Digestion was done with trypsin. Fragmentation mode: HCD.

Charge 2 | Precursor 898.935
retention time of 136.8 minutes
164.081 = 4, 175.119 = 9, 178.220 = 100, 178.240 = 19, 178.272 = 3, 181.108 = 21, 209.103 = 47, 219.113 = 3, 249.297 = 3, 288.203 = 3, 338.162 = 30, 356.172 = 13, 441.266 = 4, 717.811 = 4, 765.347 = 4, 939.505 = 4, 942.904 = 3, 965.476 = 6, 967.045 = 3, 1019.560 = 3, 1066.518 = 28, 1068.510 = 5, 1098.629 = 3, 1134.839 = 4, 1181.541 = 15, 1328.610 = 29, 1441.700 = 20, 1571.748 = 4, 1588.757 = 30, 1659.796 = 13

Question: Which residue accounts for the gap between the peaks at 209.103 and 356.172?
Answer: Delta = 147.069; match: phenylalanine (F) (residue mass 147.068).

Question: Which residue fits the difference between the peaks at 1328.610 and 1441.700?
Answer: The gap is 113.090, which matches leucine or isoleucine (L/I), residue mass 113.084.

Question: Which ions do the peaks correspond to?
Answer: 175.119 [y1], 181.108 [a2], 209.103 [b2], 219.113 [internal-AF], 288.203 [y2], 338.162 [b3-H2O], 356.172 [b3], 765.347 [y5], 965.476 [y7], 1066.518 [y8], 1181.541 [y9], 1328.610 [y10], 1441.700 [y11], 1571.748 [y12-NH3], 1588.757 [y12], 1659.796 [y13]

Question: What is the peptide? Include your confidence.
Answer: HAFLFDTSLMC[Carbamidomethyl]WLR
Posterior probability: 0.99